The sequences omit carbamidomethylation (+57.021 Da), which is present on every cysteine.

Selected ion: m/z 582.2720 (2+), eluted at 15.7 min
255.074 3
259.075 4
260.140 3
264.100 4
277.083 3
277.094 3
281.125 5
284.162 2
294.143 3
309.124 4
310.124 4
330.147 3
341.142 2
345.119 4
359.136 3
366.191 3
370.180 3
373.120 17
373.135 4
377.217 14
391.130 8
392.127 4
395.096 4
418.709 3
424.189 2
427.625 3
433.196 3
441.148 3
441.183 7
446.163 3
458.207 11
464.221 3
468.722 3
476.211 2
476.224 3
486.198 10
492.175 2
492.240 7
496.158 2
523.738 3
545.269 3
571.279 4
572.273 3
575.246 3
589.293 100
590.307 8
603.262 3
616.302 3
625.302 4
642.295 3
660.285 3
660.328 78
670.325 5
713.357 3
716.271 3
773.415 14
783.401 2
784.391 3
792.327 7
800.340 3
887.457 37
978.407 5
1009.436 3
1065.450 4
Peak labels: y3 +TTR at 377.217, y4 +D at 492.240, y5 +P at 589.293, y6 +A at 660.328, y7 +L at 773.415, y8 +N at 887.457, b2 +EM[Oxidation] at 277.083, b3 +N at 391.130, b5 +LA at 575.246, y5-H2O at 571.279, y5-NH3 at 572.273, b2-H2O at 259.075, b3-H2O at 373.120, b4-H2O at 486.198
Match: EM[Oxidation]NLAPDTTR [99%]
Formula: C46H78N14O19S
Calculated mass: 1162.5288 Da
Bond coverage: 6 of 9
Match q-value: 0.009
Protein: Fibronectin (fn1b, A0A8C9ZX75)
Location: 1832-1841
Order not fixed by the main ion series: E1-M2, T8-R10

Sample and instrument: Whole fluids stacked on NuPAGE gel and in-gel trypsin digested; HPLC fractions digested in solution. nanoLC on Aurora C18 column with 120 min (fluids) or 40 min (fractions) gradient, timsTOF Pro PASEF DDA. The enzyme used for digestion was trypsin. Measurements were performed with timsTOF Pro as the instrument.